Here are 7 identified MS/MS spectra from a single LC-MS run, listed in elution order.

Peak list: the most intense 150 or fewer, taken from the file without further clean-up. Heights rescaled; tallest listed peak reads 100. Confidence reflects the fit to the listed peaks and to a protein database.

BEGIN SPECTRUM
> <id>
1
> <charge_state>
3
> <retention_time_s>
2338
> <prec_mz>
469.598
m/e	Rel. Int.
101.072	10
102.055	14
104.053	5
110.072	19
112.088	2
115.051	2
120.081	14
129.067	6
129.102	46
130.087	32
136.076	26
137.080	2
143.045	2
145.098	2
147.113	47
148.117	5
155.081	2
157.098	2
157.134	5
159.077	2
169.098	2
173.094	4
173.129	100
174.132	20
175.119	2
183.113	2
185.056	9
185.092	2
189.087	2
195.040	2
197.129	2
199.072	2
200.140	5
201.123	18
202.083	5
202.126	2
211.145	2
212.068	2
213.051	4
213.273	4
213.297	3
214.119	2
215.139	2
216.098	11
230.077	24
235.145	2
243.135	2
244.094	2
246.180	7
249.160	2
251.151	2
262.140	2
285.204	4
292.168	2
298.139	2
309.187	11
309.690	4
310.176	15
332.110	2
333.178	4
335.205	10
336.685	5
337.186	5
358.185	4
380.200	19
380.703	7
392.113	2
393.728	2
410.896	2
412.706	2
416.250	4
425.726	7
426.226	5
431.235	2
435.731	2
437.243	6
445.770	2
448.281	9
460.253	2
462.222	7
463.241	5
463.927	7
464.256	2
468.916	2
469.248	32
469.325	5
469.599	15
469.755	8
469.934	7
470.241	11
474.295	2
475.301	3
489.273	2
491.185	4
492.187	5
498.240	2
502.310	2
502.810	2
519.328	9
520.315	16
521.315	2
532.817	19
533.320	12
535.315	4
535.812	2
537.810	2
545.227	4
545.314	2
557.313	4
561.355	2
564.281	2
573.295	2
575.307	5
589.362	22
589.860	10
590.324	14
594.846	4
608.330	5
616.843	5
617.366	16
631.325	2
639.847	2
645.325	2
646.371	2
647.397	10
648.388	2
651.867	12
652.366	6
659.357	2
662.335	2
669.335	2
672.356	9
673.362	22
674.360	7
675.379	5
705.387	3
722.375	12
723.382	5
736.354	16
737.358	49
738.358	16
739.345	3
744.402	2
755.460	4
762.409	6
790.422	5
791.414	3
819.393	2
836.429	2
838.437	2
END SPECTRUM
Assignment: DNIYRKPPIYK
Reliability: confident
Other possibilities: nothing close
From protein: Actin-binding LIM protein 2 (Ablim2, Q8BL65); Protein positions: 430-440; Species: Mus musculus; Neutral mass: 1405.772 Da; Stretches of unproven order: D1-N2, Y4-K6, P8-I9
Identified fragments:
y1 +K: 147.113
y2 +Y: 310.176
y4 +PI: 520.315
y5 +P: 617.366
y5 2+: 309.187
y8 2+ +YRK: 532.817
y9 2+ +I: 589.362
b2 +DN: 230.077
b6: 790.422
y1-H2O: 129.102
y1-NH3: 130.087
y2-H2O: 292.168
b2-H2O: 212.068
b2-NH3: 213.051
b7-NH3 2+: 435.731
a2: 202.083
parent-NH3 3+: 463.927
parent 3+: 469.599
internal IYRK: 561.355
imm R-NH3: 112.088
imm Y: 136.076
imm Y M+1: 137.080
y1 M+1: 148.117
y5 2+ M+1: 309.690
parent 3+ M+1: 469.934
y4 M+1: 521.315
y8 2+ M+1: 533.320
y9 2+ M+1: 589.860

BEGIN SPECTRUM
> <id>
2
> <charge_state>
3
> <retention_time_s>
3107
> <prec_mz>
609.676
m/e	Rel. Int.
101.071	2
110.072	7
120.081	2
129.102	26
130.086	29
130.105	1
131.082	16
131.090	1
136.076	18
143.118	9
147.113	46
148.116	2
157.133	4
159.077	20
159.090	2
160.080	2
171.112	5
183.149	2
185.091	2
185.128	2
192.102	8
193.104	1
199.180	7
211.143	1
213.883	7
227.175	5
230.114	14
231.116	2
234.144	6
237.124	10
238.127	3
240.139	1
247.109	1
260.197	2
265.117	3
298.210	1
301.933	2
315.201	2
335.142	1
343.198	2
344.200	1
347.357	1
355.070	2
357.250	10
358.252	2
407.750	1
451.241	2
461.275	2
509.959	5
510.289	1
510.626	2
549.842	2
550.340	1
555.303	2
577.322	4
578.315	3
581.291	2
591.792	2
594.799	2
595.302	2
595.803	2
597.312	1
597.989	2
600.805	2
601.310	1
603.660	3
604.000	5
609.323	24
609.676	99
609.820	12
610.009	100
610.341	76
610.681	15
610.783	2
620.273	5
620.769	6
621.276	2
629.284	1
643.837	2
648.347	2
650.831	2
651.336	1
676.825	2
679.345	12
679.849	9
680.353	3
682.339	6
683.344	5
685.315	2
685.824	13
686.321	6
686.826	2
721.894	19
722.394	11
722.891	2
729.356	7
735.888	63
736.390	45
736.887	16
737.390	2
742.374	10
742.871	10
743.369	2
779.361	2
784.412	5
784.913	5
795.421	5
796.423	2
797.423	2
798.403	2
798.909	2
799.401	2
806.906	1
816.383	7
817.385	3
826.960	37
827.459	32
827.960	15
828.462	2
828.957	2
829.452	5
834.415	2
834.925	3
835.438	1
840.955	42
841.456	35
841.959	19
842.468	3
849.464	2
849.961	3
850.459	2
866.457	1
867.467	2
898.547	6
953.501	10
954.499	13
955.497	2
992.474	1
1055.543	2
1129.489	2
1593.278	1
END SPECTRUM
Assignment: GLESRADSIGSGRAIPIK
Reliability: confident
Other possibilities: nothing close
From protein: Arf-GAP with GTPase, ANK repeat and PH domain-containing protein 1 (Agap1, Q8BXK8); Protein positions: 332-349; Species: Mus musculus; Neutral mass: 1826.006 Da; Stretches of unproven order: G1-L2, S4-D7, G10-A14
Identified fragments:
y1 +K: 147.113
y2 +I: 260.197
y3 +P: 357.250
y9: 898.547
y15 3+: 509.959
b2 +GL: 171.112
b7: 729.356
b8 +S: 816.383
b14 2+: 679.345
b15 2+ +I: 735.888
b16 2+ +P: 784.412
b17 2+ +I: 840.955
y1-H2O: 129.102
y1-NH3: 130.086
a2: 143.118
parent-NH3 3+: 604.000
parent 3+: 609.676
y1-H2O M+1: 130.105
y1-NH3 M+1: 131.090
y1 M+1: 148.116
y3 M+1: 358.252
parent 3+ M+1: 610.009
parent 3+ M+2: 610.341
parent 3+ M+3: 610.681
b14 2+ M+1: 679.849
b14 2+ M+2: 680.353
b15 2+ M+1: 736.390
b15 2+ M+2: 736.887
b15 2+ M+3: 737.390
b16 2+ M+1: 784.913
b8 M+1: 817.385
b17 2+ M+1: 841.456
b17 2+ M+2: 841.959
b17 2+ M+3: 842.468
Likely also present: YTSALTYDGVK (2+), giving b2 265.117, y5 581.291, y6 682.339, y7 795.421, y8 866.457

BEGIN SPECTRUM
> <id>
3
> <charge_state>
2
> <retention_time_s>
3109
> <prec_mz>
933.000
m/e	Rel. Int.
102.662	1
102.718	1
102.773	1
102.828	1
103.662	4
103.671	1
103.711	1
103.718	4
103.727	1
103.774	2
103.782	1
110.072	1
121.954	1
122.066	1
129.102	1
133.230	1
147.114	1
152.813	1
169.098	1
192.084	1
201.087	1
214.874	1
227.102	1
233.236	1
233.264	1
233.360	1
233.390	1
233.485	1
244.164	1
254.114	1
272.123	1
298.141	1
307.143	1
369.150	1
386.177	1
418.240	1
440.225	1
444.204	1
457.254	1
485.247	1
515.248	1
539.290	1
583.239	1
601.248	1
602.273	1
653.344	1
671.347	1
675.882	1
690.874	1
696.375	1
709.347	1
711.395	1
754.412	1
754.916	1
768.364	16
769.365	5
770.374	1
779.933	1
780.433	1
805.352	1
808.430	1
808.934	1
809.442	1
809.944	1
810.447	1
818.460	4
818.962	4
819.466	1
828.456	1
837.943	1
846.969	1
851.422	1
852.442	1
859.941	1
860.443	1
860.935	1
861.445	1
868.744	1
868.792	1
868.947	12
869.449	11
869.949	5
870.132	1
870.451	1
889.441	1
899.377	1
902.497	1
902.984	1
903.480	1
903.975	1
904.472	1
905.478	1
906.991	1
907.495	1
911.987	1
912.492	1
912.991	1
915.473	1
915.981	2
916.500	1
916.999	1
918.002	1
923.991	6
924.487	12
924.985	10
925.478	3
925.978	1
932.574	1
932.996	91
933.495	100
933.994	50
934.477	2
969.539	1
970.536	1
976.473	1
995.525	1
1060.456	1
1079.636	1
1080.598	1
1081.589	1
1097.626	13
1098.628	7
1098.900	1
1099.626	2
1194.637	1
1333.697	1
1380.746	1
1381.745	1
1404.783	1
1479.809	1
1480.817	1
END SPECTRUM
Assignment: GGDRVPADLRIISAHGCK
Reliability: confident
Other possibilities: nothing close
From protein: Sodium/potassium-transporting ATPase subunit alpha-3 (Atp1a3, Q6PIC6); Protein positions: 185-202; Species: Mus musculus; Neutral mass: 1863.985 Da; Stretches of unproven order: G1-D3, P6-A7, L9-I12
Identified fragments:
y1 +K: 147.114
y3 +GC: 307.143
y4 +H: 444.204
y5 +A: 515.248
y6 +S: 602.273
y10: 1097.626
y13 +PAD: 1380.746
y13 2+: 690.874
y14 +V: 1479.809
y15 2+ +R: 818.460
b4: 386.177
b5 +V: 485.247
b7 +PA: 653.344
b8 +D: 768.364
b13 2+: 675.882
b14 2+ +A: 711.395
b15 2+ +H: 779.933
b16 2+ +G: 808.430
b17 2+ +C: 859.941
y1-H2O: 129.102
y10-NH3: 1080.598
y11-H2O: 1194.637
b4-NH3: 369.150
b17-NH3 2+: 851.422
a5: 457.254
parent-H2O 2+: 923.991
parent-NH3 2+: 924.487
parent 2+: 932.996
internal PA: 169.098
imm H: 110.072
b8 M+1: 769.365
b8 M+2: 770.374
b15 2+ M+1: 780.433
y15 2+ M+1: 818.962
y15 2+ M+2: 819.466
b17 2+ M+1: 860.443
parent-NH3 2+ M+1: 924.985
parent 2+ M+1: 933.495
parent 2+ M+2: 933.994
y10 M+1: 1098.628
y10 M+2: 1099.626
y13 M+1: 1381.745
y14 M+1: 1480.817

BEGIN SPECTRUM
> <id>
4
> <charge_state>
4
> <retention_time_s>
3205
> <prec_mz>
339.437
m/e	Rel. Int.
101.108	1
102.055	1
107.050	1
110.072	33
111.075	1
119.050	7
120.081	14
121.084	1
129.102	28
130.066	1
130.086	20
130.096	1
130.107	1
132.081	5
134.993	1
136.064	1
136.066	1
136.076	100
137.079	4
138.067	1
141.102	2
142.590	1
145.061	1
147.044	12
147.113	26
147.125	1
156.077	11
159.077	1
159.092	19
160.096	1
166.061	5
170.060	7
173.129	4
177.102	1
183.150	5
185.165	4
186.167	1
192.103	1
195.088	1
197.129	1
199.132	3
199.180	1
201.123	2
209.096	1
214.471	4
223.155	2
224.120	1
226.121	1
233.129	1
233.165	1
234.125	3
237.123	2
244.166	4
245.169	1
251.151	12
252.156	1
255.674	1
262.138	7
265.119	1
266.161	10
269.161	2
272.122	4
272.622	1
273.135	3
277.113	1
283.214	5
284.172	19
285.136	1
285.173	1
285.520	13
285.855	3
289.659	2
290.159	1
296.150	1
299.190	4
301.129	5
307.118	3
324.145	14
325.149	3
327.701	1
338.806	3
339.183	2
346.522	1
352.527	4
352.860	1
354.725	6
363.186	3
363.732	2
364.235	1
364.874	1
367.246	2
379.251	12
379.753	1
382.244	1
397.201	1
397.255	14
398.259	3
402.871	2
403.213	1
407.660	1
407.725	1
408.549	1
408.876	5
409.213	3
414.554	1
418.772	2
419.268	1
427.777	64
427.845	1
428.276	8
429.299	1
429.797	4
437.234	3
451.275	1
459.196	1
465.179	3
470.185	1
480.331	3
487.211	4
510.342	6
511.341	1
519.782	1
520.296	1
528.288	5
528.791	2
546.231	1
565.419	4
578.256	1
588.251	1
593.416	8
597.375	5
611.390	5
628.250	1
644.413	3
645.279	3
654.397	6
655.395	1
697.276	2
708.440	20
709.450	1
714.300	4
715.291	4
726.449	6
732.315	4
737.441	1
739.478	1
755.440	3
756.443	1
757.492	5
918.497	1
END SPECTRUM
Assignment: IWHYTGSLLHK
Reliability: confident
Other possibilities: nothing close
From protein: Eukaryotic translation initiation factor 2A (Eif2a, Q8BJW6); Protein positions: 389-399; Species: Mus musculus; Neutral mass: 1353.719 Da; Stretches of unproven order: none
Identified fragments:
y1 +K: 147.113
y2 +H: 284.172
y2 2+: 142.590
y3 +L: 397.255
y3 2+: 199.132
y4 +L: 510.342
y4 2+: 255.674
y5 +S: 597.375
y5 2+: 299.190
y6 +G: 654.397
y6 2+: 327.701
y7 +T: 755.440
y8 +Y: 918.497
y9 2+ +H: 528.288
y9 3+: 352.527
y10 3+ +W: 414.554
b3 +IWH: 437.234
y1-H2O: 129.102
y1-NH3: 130.086
y2-H2O: 266.161
y7-H2O: 737.441
internal GS: 145.061
internal TG: 159.077
internal SL-CO: 173.129
internal SL: 201.123
internal LH-CO: 223.155
internal YT-CO: 237.123
internal LH: 251.151
internal YT: 265.119
internal HY-CO: 273.135
internal WH-CO: 296.150
internal HY: 301.129
internal WH: 324.145
internal LLH: 364.235
internal HYTG: 459.196
internal WHY: 487.211
imm K: 101.108
imm H: 110.072
imm Y: 136.076
imm W: 159.092
imm H M+1: 111.075
imm Y M+1: 137.079
imm W M+1: 160.096
internal LH M+1: 252.156
y2 M+1: 285.173
internal WH M+1: 325.149
y9 3+ M+1: 352.860
y3 M+1: 398.259
y4 M+1: 511.341
y9 2+ M+1: 528.791
y6 M+1: 655.395
y7 M+1: 756.443

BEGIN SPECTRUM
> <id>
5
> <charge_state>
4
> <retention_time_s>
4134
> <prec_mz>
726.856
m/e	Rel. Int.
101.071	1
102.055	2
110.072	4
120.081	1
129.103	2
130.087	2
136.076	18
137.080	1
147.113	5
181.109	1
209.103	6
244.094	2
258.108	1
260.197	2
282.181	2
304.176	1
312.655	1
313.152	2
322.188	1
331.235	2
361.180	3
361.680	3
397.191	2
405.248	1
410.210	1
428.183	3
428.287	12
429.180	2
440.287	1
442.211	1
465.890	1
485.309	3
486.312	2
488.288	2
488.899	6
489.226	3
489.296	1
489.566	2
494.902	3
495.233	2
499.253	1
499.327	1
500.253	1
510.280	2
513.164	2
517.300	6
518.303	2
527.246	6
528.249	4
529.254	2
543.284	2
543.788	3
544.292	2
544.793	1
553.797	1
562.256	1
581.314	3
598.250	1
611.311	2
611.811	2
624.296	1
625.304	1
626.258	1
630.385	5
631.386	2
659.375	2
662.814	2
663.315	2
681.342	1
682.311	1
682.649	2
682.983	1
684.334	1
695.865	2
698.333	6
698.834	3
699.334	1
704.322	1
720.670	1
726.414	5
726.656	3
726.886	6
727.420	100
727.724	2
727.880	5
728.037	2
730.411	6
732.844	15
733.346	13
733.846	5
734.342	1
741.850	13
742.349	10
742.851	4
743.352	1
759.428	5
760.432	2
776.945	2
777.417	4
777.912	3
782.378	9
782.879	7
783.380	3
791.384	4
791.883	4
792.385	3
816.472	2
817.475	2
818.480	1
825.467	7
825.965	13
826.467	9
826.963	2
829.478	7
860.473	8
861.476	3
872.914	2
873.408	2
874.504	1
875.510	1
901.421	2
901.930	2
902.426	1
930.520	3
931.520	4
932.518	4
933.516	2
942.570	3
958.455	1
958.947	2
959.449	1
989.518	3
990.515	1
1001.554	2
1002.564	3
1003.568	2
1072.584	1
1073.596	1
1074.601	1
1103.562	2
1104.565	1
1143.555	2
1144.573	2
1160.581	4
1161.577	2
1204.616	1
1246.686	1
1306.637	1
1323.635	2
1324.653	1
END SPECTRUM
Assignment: HALSAGYRHIDCASVYGNETEIGEALK
Reliability: confident
Other possibilities: nothing close
Neutral mass: 2903.395 Da; Stretches of unproven order: H1-A2, S4-I10, G23-E24
Identified fragments:
y1 +K: 147.113
y2 +L: 260.197
y3 +A: 331.235
y5 +GE: 517.300
y6 +I: 630.385
y7 +E: 759.428
y8 +T: 860.473
y9 +E: 989.518
y10 +N: 1103.562
y11 +G: 1160.581
y12 +Y: 1323.635
b2 +HA: 209.103
b3 +L: 322.188
b10 2+: 553.797
b11 2+ +D: 611.311
b12 2+ +C: 662.814
b12 3+: 442.211
b13 2+ +A: 698.333
b13 3+: 465.890
b14 2+ +S: 741.850
b14 3+: 494.902
b15 2+ +V: 791.384
b16 2+ +Y: 872.914
b17 2+ +G: 901.421
b18 2+ +N: 958.455
b19 3+ +E: 682.311
y1-H2O: 129.103
y1-NH3: 130.087
y11-NH3: 1143.555
b3-H2O: 304.176
b14-H2O 2+: 732.844
b15-H2O 2+: 782.378
a2: 181.109
internal NE: 244.094
internal GEA: 258.108
imm E: 102.055
imm H: 110.072
imm Y: 136.076
imm Y M+1: 137.080
b14 3+ M+1: 495.233
y5 M+1: 518.303
b11 2+ M+1: 611.811
y6 M+1: 631.386
b12 2+ M+1: 663.315
b19 3+ M+1: 682.649
b19 3+ M+2: 682.983
b13 2+ M+1: 698.834
b13 2+ M+2: 699.334
b14-H2O 2+ M+1: 733.346
b14-H2O 2+ M+2: 733.846
b14-H2O 2+ M+3: 734.342
b14 2+ M+1: 742.349
b14 2+ M+2: 742.851
b14 2+ M+3: 743.352
y7 M+1: 760.432
b15-H2O 2+ M+1: 782.879
b15-H2O 2+ M+2: 783.380
b15 2+ M+1: 791.883
b15 2+ M+2: 792.385
y8 M+1: 861.476
b16 2+ M+1: 873.408
b17 2+ M+1: 901.930
b17 2+ M+2: 902.426
y9 M+1: 990.515
y10 M+1: 1104.565
y11 M+1: 1161.577

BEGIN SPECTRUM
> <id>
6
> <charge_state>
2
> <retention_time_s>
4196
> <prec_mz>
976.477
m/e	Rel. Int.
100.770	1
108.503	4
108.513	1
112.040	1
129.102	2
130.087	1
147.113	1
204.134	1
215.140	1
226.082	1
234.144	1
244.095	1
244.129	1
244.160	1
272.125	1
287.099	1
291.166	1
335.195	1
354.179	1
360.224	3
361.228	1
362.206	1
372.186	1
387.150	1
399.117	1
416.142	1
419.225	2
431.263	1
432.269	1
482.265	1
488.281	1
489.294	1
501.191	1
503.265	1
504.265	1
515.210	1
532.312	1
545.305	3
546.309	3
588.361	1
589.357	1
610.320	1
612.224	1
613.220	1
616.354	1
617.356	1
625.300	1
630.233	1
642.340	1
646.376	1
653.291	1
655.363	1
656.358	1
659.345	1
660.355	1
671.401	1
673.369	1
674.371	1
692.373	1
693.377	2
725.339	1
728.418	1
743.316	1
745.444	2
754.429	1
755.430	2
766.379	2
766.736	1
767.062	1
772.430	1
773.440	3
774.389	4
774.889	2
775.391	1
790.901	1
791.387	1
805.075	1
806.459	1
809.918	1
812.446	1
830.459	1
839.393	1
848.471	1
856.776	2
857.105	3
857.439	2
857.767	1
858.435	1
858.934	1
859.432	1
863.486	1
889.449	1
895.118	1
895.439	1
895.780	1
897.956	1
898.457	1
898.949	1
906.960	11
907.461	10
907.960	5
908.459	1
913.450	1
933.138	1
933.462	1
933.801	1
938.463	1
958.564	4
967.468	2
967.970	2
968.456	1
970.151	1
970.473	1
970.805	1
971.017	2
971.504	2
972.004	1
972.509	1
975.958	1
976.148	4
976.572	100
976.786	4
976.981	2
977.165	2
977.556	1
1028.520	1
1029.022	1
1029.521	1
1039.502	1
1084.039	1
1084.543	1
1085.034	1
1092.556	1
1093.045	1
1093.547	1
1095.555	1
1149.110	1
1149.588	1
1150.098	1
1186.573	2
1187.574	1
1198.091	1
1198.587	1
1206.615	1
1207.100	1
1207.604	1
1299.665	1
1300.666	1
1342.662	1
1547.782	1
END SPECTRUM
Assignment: EIESGHIFTVNDQFTSK
Reliability: fairly confident
Other possibilities: nothing close
Neutral mass: 1950.939 Da; Stretches of unproven order: E1-E3, S4-H6
Identified fragments:
y1 +K: 147.113
y2 +S: 234.144
y3 +T: 335.195
y4 +F: 482.265
y5 +Q: 610.320
y6 +D: 725.339
y7 +N: 839.393
y8 +V: 938.463
y9 +T: 1039.502
y10 +F: 1186.573
y11 +I: 1299.665
y14 2+ +SGH: 790.901
b6: 653.291
b7 +I: 766.379
b8 +F: 913.450
y1-H2O: 129.102
y1-NH3: 130.087
b8-H2O: 895.439
b10-H2O: 1095.555
a2: 215.140
a6: 625.300
parent-H2O 2+: 967.468
parent-H2O 2+ M+1: 967.970
y10 M+1: 1187.574
y11 M+1: 1300.666

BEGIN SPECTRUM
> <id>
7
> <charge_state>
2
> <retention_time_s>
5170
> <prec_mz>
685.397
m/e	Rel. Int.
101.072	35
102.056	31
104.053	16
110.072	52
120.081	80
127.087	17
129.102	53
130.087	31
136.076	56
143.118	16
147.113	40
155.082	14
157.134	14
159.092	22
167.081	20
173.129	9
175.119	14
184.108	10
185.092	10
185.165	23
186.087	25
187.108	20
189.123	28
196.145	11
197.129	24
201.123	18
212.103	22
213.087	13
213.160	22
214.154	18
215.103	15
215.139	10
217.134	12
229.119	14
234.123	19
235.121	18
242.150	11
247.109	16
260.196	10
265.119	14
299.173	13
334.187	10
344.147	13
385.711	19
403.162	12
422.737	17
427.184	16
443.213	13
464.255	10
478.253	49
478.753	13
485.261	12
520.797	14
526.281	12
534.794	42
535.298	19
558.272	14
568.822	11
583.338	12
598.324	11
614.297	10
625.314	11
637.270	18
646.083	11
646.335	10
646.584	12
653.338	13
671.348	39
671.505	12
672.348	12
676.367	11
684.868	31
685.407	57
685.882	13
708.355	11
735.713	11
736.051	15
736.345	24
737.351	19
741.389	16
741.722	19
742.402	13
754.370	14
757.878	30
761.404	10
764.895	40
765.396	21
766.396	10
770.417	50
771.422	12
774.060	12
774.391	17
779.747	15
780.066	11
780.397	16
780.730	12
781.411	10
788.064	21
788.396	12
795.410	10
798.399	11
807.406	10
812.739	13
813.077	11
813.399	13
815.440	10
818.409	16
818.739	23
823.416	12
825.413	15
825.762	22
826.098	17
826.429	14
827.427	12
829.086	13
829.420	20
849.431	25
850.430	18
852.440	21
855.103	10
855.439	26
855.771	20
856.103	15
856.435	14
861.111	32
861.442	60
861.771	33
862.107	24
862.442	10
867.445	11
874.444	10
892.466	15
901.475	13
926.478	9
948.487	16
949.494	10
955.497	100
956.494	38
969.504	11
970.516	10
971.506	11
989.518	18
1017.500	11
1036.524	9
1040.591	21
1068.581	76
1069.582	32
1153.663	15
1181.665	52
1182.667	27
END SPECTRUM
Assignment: ERNSALVGQLLVA
Reliability: confident
Other possibilities: nothing close
From protein: D-ribitol-5-phosphate cytidylyltransferase (Crppa, Q5RJG7); Protein positions: 435-447; Species: Mus musculus; Neutral mass: 1368.779 Da; Stretches of unproven order: E1-L6, G8-Q9, V12-A13
Identified fragments:
y2 +VA: 189.123
b6: 671.348
b7 +V: 770.417
b7 2+: 385.711
b9 +GQ: 955.497
b9 2+: 478.253
b10 +L: 1068.581
b10 2+: 534.794
b11 +L: 1181.665
b6-H2O: 653.338
b10-NH3 2+: 526.281
a1: 102.056
a10: 1040.591
a11: 1153.663
internal GQL: 299.173
imm Q: 101.072
b9 2+ M+1: 478.753
b10 2+ M+1: 535.298
b6 M+1: 672.348
b7 M+1: 771.422
b9 M+1: 956.494
b10 M+1: 1069.582
b11 M+1: 1182.667

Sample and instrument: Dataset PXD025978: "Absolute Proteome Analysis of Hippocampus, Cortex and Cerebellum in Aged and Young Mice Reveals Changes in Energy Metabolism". Sample from Mus musculus. Experimental condition: strain: C57BL/10J; extract: SDS lysate, MED FASP LysC and trypsin digest. The protein sample was treated with trypsin for digestion. Fragmentation by HCD; spectra measured on Q Exactive HF.